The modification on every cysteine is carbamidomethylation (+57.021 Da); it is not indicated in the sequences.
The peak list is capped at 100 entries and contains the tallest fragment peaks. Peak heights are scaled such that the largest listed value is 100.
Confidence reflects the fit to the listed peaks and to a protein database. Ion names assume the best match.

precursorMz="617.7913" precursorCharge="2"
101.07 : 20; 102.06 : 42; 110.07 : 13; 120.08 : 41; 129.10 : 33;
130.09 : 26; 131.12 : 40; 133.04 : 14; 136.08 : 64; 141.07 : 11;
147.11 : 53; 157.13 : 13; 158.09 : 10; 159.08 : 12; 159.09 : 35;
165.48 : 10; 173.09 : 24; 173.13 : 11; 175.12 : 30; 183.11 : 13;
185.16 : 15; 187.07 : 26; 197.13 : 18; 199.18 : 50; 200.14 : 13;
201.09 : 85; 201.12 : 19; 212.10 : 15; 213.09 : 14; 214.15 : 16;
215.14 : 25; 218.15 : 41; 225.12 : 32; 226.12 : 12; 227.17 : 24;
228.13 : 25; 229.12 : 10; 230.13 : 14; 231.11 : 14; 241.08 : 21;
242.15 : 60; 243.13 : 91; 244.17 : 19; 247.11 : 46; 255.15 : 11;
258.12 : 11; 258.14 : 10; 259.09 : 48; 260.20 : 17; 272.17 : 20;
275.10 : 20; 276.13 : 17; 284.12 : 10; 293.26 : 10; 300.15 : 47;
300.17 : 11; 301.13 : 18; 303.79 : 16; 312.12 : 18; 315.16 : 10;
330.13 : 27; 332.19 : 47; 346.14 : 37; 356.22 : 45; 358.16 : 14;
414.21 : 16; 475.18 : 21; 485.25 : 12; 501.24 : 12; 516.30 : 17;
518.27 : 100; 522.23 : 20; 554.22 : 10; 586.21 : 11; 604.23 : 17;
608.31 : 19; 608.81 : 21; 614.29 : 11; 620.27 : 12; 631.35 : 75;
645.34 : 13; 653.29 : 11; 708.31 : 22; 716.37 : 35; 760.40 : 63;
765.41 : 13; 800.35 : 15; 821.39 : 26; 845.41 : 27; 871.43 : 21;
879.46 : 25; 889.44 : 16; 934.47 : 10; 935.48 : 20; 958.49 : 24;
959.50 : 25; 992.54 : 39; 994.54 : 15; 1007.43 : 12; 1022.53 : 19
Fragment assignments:
y1	147.11
y2	218.15
y3	332.19
y4	518.27
y5	631.35
y6	760.40
y7	889.44
b2	275.10
b3	346.14
b4	475.18
b5	604.23
y1-H2O	129.10
y1-NH3	130.09
y2-H2O	200.14
y2-NH3	201.12
y3-NH3	315.16
y4-NH3	501.24
y7-H2O	871.43
a2	247.11
int AEE-H2O	312.12
int AEE	330.13
int IWN	414.21
int IWNA	485.25
imm. Q	101.07
imm. E	102.06
imm. Y	136.08
imm. W	159.09
Proposed peptide: [-17.0265]-QYAEEIWNAK
Reliability: almost certain
PTMs: cyclisation to pyroglutamate on the N-terminus
Elemental formula: C57H79N13O18
Monoisotopic mass: 1233.5666 Da
Bonds covered: 8 of 9
From protein: Alpha-1,4 glucan phosphorylase (LOC116296092, A0A6P8HU41)
Precursor neutral mass: 1233.568 Da
Order taken from the database: Q1-Y2

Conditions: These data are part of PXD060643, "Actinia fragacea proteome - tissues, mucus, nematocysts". The sample under study is from Actinia fragacea. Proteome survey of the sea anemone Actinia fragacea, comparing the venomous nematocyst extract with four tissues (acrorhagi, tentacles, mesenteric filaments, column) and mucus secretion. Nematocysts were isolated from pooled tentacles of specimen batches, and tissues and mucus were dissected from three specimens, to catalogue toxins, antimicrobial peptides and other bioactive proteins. Sample details: material: nematocysts; extract: SDT buffer protein extract, trypsin digest. Digestion: trypsin. Mass spectrometer used: Q Exactive HF.